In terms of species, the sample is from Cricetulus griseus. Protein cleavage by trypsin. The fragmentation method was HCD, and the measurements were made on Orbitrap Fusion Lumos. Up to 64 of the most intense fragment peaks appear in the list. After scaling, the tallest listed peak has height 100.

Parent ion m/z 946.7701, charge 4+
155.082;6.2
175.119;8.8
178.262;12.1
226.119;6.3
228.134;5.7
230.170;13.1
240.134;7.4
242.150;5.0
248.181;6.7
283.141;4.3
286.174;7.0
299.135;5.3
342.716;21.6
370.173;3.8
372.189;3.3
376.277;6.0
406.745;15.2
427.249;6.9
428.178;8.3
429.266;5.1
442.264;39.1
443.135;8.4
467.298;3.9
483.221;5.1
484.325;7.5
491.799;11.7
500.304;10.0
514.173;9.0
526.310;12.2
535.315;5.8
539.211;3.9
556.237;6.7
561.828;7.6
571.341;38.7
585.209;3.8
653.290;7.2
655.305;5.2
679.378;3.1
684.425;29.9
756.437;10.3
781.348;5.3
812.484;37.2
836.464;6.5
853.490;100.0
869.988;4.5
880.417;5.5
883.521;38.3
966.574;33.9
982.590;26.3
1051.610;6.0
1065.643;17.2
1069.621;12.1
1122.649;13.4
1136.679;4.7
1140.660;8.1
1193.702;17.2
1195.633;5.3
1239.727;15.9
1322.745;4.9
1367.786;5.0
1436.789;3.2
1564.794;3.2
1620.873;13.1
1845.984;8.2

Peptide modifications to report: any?
Yes, this peptide has a TMT 6/10/11-plex tag on the N-terminus.

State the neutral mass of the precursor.
That works out to 3783.051 Da: (m/z − 1.00728) × 4.

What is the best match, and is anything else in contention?
(tmt)-AQAALQAVSAVQSGNLSLPGAPSNEGAVLPGQSPVLR
Match probability: 0.99

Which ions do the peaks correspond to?
internal PG at 155.082; y1 at 175.119; internal PGA at 226.119; internal VQ at 228.134; cleaved tag at 230.170; internal LQ at 242.150; internal PGQ at 283.141; internal PSN at 299.135; internal APSN at 370.173; internal VQSG at 372.189; y8^2 at 427.249; internal PSNE at 428.178; b2 at 429.266; y4-NH3 at 467.298; y4 at 484.325; b3 at 500.304; internal PSNEGA at 556.237; b4 at 571.341; b5 at 684.425; y7 at 756.437; b6 at 812.484; y8-NH3 at 836.464; y8 at 853.490; b7 at 883.521; y9 at 966.574; b8 at 982.590; b9-H2O at 1051.610; y10 at 1065.643; b9 at 1069.621; b10-H2O at 1122.649; y11 at 1136.679; b10 at 1140.660; y12 at 1193.702; b11 at 1239.727; y13 at 1322.745; b12 at 1367.786; y14 at 1436.789; y16 at 1620.873; y19 at 1845.984